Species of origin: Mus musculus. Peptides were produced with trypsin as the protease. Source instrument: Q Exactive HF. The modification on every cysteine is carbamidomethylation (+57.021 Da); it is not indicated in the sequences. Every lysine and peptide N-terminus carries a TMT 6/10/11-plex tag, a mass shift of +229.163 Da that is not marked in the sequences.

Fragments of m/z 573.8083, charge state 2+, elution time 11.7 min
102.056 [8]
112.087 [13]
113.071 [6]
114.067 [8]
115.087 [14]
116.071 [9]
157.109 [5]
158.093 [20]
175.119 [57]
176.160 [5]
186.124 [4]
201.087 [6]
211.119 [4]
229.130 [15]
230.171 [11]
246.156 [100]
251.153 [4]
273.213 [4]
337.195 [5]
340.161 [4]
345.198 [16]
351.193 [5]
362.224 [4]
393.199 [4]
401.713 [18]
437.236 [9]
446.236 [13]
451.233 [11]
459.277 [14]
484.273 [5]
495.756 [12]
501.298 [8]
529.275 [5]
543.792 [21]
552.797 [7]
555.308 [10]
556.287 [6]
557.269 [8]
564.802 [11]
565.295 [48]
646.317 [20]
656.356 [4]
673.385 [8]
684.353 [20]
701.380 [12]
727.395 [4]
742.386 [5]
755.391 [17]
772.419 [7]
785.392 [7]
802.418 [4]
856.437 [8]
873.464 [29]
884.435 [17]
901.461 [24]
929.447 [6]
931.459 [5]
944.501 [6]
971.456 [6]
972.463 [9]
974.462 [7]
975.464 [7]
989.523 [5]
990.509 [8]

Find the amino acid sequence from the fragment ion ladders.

The precursor appears at m/z 573.8083 with charge 2+; its neutral mass is 1145.602 Da.

Series: y; read from: C-terminus; start: water plus a proton (19.018):
y1 175.119: +156.101 = R
y2 246.156: +71.037 = A
y4 446.236: +200.080 = a mass that would fit A + E
y6 646.317: +200.081 = a mass that would fit A + E
y7 802.418: +156.101 = R
Whole peptide (MH+) minus the last y ion: 344.19 = D with the terminal +229.16

Starting from a proton (1.007), the b series reads from the N-terminus:
b1 345.198: +344.191 = D with the terminal +229.16
b2 501.298: +156.100 = R
b4 701.380: +200.082 = a mass that would fit A + E
b5 772.419: +71.039 = A
b6 901.461: +129.042 = E
From the last b ion up to MH+ less water: 227.14 = a mass that would fit A + R, or L/I + N, or Q + V

Partial sequence: DR<gap 200.082>AEAR.

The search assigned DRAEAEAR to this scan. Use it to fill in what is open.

200.082: AE, 200.080 by calculation
The peptide's calculated mass is 1145.599 Da.

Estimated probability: 99%
What each peak is: E immonium at 102.056; R-NH3 immonium at 112.087; y1-H2O at 157.109; y1-NH3 at 158.093; y1 at 175.119; int AE at 201.087; y2-NH3 at 229.130; tag ion at 230.171; y2 at 246.156; b1 at 345.198; b4++ at 351.193; y7-NH3++ at 393.199; y7++ at 401.713; y4 at 446.236; b6++ at 451.233; b2-NH3 at 484.273; b2 at 501.298; b3-NH3 at 555.308; y5-H2O at 557.269; prec-H2O++ at 564.802; prec-NH3++ at 565.295; y6 at 646.317; a4 at 673.385; b4-NH3 at 684.353; b4 at 701.380; b5-NH3 at 755.391; b5 at 772.419; y7-NH3 at 785.392; y7 at 802.418; a6 at 873.464; b6-NH3 at 884.435; b6 at 901.461